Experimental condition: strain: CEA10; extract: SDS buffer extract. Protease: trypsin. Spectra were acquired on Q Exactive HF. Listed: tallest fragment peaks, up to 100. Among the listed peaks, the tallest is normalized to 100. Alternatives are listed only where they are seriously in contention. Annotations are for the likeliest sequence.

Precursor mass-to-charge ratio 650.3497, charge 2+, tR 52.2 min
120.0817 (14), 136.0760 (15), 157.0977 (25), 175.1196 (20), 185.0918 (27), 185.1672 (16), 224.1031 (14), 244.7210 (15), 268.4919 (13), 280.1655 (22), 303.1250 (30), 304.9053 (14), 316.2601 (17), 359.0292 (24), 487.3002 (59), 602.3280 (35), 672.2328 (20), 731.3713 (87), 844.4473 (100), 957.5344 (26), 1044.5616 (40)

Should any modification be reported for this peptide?
No modification to report.

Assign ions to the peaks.
y_1 +R at 175.1196 | y_4 +QIA at 487.3002 | y_5 +D at 602.3280 | y_6 +E at 731.3713 | y_7 +L at 844.4473 | y_8 +L at 957.5344 | int. PS-CO at 157.0977 | int. PS at 185.0918

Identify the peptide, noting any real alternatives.
TGPSLLEDQIAR (99%)

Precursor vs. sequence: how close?
Theoretical m/z = 650.3488, thus error = +1.4 ppm.

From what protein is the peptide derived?
Catalase A (catA, P78574), residues 65 to 76.